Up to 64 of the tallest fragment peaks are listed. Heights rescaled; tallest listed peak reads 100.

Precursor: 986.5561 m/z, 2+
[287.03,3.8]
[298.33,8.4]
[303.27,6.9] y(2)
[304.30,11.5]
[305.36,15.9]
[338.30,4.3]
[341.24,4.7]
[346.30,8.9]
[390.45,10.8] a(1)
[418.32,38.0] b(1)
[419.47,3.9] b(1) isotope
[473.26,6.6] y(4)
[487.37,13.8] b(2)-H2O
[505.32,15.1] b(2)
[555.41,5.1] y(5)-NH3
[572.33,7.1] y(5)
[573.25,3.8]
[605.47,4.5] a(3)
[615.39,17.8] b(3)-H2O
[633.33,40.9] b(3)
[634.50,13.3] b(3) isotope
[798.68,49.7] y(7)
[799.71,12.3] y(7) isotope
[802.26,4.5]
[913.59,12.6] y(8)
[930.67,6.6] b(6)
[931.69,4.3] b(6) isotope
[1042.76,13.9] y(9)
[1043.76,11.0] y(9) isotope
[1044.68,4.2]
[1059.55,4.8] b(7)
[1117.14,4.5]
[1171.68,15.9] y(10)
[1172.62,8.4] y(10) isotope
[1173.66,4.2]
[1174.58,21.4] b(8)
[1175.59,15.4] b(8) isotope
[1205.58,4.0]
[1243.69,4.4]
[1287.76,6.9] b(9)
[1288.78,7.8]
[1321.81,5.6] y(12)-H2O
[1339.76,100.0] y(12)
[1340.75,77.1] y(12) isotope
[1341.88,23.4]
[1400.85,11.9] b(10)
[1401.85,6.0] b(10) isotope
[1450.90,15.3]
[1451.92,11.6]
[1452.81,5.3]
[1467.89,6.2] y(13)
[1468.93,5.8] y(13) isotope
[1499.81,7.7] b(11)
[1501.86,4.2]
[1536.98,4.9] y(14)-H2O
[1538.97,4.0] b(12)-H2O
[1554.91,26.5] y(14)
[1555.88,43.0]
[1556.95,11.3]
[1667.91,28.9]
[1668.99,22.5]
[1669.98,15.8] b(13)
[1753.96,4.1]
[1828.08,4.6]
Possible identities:
1. [+304.2054]-LSQPAEEDLIVGLQR | secure, 99%
Mods: an iTRAQ 8-plex tag on the N-terminus
Share of listed intensity explained: 70%
Backbone bonds with an ion: 11 of 14
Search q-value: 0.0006

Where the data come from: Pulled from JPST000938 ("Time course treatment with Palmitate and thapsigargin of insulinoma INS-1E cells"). Origin (species): Rattus rattus. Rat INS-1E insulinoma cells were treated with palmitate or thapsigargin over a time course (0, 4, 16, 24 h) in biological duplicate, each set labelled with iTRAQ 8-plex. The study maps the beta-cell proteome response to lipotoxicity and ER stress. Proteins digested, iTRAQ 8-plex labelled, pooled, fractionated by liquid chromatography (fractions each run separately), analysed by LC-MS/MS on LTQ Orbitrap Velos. enzyme=trypsin. MS/MS on LTQ Orbitrap Velos, fragmentation by CID. Low-resolution MS/MS; allow 0.5 m/z on fragment masses.